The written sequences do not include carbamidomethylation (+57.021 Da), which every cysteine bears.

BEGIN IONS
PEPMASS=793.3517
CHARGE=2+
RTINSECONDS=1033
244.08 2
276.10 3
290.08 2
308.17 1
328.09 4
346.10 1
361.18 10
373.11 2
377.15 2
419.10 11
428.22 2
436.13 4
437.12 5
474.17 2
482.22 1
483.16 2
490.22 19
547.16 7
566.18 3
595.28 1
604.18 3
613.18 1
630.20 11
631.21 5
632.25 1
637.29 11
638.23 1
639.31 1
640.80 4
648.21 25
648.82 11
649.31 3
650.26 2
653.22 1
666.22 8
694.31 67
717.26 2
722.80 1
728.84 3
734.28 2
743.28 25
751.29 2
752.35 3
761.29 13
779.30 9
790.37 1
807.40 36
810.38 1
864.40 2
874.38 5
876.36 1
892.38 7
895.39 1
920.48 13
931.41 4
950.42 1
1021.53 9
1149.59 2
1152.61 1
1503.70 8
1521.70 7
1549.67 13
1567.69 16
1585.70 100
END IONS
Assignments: precursor (1585.70) | y(6) (694.31) | y(7) (807.40) | b(5)-H2O (648.21) | y(4) (490.22) | b(6)-H2O (761.29) | y(8) (920.48) | y(11)²⁺ (648.82) | b(3)-H2O (419.10) | y(5) (637.29) | y(3) (361.18) | b(6) (779.30) | y(9) (1021.53) | b(5) (666.22) | b(7) (892.38) | b(4)-H2O (547.16) | b(7)-H2O (874.38) | b(3) (437.12) | b(8)-H2O (931.41) | internal CM[+15.9949]Q (436.13) | y(12)²⁺ (728.84) | internal M[+15.9949]QT (377.15) | y(10) (1149.59) | a(7) (864.40) | y(7)-NH3 (790.37) | a(5) (638.23)
Proposed sequence: ECM[+15.9949]QTLLGFEADR
Confidence in the match: secure, 99%
Chemical formula: C65H104N18O24S2; Theoretical neutral mass: 1584.6912 Da; Mass error: -1.5 ppm; Bond coverage: 10 of 12; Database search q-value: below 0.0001

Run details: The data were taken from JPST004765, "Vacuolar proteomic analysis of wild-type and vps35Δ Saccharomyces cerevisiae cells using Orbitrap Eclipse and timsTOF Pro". The material is from Saccharomyces cerevisiae. Vacuoles isolated from stationary-phase yeast cells; label-free LC-MS/MS acquired on Orbitrap Eclipse and timsTOF Pro for cross-validation. Sample details: strain: BY4741; material: isolated vacuoles; genotype: wild type; time: stationary phase. Proteins were digested with trypsin.